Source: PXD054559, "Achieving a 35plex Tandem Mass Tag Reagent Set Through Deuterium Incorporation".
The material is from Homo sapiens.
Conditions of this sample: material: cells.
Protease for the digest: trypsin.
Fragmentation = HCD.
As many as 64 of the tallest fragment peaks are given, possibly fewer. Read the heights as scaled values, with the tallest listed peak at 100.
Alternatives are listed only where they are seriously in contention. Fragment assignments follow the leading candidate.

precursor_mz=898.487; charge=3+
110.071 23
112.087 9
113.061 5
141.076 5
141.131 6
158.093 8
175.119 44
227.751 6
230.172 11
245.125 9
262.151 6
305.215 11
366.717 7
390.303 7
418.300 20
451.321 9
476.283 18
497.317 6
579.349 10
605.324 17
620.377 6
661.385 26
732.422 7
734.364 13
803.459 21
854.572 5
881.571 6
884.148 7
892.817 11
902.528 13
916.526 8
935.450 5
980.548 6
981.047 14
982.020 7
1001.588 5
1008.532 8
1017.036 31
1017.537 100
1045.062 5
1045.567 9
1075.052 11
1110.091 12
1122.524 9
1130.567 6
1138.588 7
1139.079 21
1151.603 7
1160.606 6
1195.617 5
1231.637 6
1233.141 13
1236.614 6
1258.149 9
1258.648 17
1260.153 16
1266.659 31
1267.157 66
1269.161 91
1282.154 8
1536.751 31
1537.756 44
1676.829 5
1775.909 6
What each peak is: y1+ = 175.12; y2+ = 262.15; y4+ = 476.28; y5+ = 605.32; y6+ = 734.36; y10+ = 1122.52; y14+ = 1536.75; y19++ = 1017.04; y21++ = 1138.59; b1+ = 418.30; b3+ = 661.39; b4+ = 732.42; b5+ = 803.46; b6+ = 902.53; b7+ = 1001.59; b8++ = 579.35; b16++ = 980.55; b17++ = 1045.06; b21++ = 1260.15; y1-NH3+ = 158.09; y2-NH3+ = 245.13; y19-NH3++ = 1008.53; b19-NH3++ = 1151.60; a1+ = 390.30; precursor-NH3+++ = 892.82; imm. R-NH3 = 112.09; tag ion = 305.22; b16++ isotope = 981.05; b17++ isotope = 1045.57; y14+ isotope = 1537.76
Candidate: (tmtpro)-LQDAAVVRPGFLSTAEEETLSR
Confidence in the match: 99%
Chemical formula: C111[13C]7H194N30[15N]2O39; Intensity explained: 45%; Bonds covered: 13 of 21; Observed mass: 2692.439 Da